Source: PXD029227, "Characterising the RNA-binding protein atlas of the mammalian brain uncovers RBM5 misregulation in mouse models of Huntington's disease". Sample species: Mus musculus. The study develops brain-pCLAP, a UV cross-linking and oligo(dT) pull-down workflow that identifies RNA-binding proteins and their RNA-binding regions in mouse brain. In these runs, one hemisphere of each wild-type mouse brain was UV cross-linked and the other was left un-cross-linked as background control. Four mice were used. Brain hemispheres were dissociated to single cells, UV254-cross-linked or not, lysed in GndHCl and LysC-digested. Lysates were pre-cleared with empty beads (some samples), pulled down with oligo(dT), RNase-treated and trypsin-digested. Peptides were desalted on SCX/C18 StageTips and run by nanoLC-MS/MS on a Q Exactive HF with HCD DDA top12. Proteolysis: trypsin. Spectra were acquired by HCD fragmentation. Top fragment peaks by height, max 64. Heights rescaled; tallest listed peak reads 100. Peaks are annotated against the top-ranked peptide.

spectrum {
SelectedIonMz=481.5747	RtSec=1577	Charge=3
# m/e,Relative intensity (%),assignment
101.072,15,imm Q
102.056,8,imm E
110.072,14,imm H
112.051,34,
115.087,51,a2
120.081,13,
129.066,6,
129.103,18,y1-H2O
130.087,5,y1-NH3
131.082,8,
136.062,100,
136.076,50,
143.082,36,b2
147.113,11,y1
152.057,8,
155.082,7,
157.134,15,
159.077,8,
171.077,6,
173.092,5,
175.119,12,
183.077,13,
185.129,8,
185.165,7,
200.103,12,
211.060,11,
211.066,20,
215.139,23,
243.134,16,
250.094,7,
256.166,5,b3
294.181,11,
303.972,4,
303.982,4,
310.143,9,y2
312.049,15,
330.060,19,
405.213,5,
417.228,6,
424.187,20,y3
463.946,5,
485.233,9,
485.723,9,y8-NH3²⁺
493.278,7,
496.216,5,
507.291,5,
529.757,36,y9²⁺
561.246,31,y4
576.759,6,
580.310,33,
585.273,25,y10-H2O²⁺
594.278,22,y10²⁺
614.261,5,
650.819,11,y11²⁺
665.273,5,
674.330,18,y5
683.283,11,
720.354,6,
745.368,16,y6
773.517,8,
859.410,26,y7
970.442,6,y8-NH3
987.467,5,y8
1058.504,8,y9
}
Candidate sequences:
1) AALEAQNALHNM(+31.99)K (good)
Modified residues: dioxidation on M12; Chemical formula: C59H99N19O21S; Theoretical neutral mass: 1441.6984 Da; Mass error: +2.7 ppm; Backbone bonds with an ion: 11 of 12; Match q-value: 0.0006; Protein's organism: Mus musculus